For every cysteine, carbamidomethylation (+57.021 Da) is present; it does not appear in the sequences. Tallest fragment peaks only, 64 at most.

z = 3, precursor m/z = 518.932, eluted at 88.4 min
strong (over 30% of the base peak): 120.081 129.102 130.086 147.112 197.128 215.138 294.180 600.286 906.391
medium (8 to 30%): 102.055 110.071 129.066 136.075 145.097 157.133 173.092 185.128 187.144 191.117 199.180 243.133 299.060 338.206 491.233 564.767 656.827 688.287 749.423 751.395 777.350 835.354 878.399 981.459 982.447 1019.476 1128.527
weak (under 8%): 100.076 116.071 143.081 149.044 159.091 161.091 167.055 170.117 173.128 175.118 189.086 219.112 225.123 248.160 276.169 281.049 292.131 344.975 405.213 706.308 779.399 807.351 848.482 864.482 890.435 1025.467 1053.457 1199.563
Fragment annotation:
y_1 +K	147.112
y_2 +F	294.180
y_6	779.399
y_8 +SD	981.459
y_8++	491.233
y_9 +F	1128.527
y_9++	564.767
y_10 +A	1199.563
y_10++	600.286
y_11++ +I	656.827
b_2 +EI	243.133
y_1-H2O	129.102
y_1-NH3	130.086
y_2-H2O	276.169
y_3-H2O	405.213
b_2-H2O	225.123
b_3-H2O	338.206
a_1	102.055
a_2	215.138
internal-IA-CO	157.133
internal-IA	185.128
internal-AF-CO	191.117
internal-AF	219.112
immonium F	120.081
Best hit: EIIAFSDRAEEFK
ID confidence: 99%
Molecular formula: C70H107N17O23; Calculated mass: 1553.7726 Da; Matched intensity: 59%; Protein match: Peroxiredoxin-1 (PRDX1, Q06830); Taxon: Homo sapiens; Residues the ladder does not order: E1-I2, S6-D7, R8-E11

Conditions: Organism: Homo sapiens. Sample details: material: peripheral blood mononuclear cells; treatment: inflammatory stimulation plus dexamethasone; extract: cytoplasmic proteins. Precursors were fragmented using HCD.